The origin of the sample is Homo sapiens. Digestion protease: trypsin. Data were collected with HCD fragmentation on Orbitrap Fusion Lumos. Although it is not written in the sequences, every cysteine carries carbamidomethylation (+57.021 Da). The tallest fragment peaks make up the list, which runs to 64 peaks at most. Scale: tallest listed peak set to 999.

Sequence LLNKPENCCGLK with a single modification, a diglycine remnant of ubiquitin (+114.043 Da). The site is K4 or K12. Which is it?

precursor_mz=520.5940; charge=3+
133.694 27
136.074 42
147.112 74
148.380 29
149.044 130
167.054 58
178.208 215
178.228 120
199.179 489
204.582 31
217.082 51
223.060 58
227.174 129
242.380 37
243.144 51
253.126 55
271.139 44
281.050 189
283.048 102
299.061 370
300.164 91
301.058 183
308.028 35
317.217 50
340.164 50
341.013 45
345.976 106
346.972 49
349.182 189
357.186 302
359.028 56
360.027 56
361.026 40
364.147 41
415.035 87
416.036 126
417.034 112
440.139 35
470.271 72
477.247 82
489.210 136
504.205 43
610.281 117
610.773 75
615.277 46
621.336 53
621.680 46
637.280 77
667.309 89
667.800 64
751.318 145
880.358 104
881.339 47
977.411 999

Localized to K4: LLNK[GG]PENCCGLK. Placement on K4 fits y8 2+ at 489.210, y7 at 880.358 and y8 at 977.411; placement on K12 does not.

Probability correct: 0.99
Annotation:
147.112  y1
317.217  y3
477.247  y4
637.280  y5
751.318  y6
880.358  y7
977.411  y8
489.210  y8 2+
610.281  y9 2+
667.309  y10 2+
227.174  b2
199.179  a2
357.186  internal NK[GG]
470.271  internal LNK[GG]